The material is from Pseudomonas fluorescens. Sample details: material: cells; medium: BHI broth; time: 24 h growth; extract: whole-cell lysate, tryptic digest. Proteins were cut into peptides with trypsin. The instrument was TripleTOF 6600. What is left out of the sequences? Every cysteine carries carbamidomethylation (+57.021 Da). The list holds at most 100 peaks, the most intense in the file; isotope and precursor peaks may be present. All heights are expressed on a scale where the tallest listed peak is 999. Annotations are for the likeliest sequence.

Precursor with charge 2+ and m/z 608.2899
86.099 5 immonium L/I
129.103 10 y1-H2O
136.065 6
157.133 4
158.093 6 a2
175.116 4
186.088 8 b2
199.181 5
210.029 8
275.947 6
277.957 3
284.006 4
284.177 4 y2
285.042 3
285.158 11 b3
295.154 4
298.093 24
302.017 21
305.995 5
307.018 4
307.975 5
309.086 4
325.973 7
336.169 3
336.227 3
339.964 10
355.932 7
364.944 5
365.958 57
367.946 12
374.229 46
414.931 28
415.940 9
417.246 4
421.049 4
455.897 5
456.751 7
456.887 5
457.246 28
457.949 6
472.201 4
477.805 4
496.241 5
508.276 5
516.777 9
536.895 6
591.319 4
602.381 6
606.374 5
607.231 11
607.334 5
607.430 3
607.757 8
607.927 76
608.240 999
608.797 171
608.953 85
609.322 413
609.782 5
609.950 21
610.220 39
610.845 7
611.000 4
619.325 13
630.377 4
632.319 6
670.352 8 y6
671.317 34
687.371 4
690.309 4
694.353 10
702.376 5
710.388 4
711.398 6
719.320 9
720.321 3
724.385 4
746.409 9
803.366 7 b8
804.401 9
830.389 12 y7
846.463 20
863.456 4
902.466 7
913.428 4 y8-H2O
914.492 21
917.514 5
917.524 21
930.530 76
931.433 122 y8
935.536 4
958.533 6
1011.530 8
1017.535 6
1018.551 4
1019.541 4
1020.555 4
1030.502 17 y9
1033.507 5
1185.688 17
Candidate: NAVTCGSLEHK 0.70 / NAVTCGSIEHK 0.25
The I/L forms fit the peaks equally well.
Neutral mass: 1214.565 Da